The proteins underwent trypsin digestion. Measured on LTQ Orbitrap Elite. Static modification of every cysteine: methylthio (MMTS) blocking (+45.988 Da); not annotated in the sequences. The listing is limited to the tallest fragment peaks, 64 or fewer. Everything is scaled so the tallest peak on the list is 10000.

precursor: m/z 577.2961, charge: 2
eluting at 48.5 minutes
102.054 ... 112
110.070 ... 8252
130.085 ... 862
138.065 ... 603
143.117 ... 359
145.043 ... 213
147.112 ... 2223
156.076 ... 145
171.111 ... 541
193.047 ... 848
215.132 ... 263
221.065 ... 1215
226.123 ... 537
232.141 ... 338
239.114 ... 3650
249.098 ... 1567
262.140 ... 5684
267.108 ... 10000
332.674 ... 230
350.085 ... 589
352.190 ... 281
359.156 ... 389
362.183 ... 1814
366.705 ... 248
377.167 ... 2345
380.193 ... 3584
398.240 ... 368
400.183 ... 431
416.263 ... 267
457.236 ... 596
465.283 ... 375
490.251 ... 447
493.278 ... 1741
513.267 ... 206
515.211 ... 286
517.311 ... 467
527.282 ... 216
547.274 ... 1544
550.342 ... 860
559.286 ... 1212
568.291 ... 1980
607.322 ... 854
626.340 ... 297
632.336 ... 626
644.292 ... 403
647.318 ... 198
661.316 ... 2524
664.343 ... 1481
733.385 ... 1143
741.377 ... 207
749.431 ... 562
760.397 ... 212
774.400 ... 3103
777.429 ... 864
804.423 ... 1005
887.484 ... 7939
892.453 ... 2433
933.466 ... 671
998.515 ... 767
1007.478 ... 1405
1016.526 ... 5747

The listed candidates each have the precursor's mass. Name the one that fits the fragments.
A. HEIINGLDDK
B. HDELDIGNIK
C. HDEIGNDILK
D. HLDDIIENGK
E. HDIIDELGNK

A = HEIINGLDDK. b and y ions with a match: 18 for A, 3 for B, 3 for C, 3 for D and 3 for E.

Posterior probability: 0.99
What each peak is:
b2 267.108
imm H 110.070
y8 887.484
y9 1016.526
y2 262.140
a2 239.114
b3 380.193
y7 774.400
y6 661.316
b8 892.453
y3 377.167
y1 147.112
p-H2O 2+ 568.291
b3-H2O 362.183
b4 493.278
b2-H2O 249.098
y5 547.274
b6 664.343
b9 1007.478
b7 777.429
y1-NH3 130.085
b5 607.322
y9-H2O 998.515
a7 749.431
internal GL 171.111
y4 490.251
internal NGLD 400.183
y6-NH3 644.292
y3-H2O 359.156
a4 465.283
internal IING 398.240
internal GL-CO 143.117
b6 2+ 332.674
b7-NH3 760.397
b6-NH3 647.318
imm E 102.054